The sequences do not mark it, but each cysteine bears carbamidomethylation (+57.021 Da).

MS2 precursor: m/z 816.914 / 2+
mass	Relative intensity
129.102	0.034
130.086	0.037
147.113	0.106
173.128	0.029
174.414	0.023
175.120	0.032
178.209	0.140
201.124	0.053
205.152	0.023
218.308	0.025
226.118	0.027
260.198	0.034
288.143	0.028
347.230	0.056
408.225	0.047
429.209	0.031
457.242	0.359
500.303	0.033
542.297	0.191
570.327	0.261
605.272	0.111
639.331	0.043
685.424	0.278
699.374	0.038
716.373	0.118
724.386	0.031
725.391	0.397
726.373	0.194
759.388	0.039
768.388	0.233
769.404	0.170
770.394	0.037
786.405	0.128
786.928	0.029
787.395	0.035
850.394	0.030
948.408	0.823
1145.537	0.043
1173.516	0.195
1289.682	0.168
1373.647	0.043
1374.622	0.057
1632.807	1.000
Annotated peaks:
147.11	y(1)
260.20	y(2)
347.23	y(3)
685.42	y(6)
1289.68	y(11)
948.41	b(8)
1173.52	b(10)
1373.65	b(12)
129.10	y(1)-H2O
130.09	y(1)-NH3
201.12	a(2)
Sequence: DIDFREGDPQLSLK [99%]
PTMs: none | Molecular formula: C71H113N19O25 | Share of listed intensity explained: 31% | Cleavages seen: 6 of 13 | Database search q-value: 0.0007 | Protein match: Inosine-5'-monophosphate dehydrogenase (LOC113508532, A0A7E5X472) | Species: Trichoplusia ni | Residues whose order the peaks leave open: D1-D3, F4-D8, P9-Q10

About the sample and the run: Species in the dataset: Spodoptera frugiperda and Trichoplusia ni. Recorded for this sample: strain: High Five; material: cells; extract: tryptic peptides, high pH reversed-phase prefractionated; method: MaxQuant Andromeda peak list, HCD FTMS. Proteins were subjected to digestion with trypsin. Note that fragments of known charge are reported as if singly charged.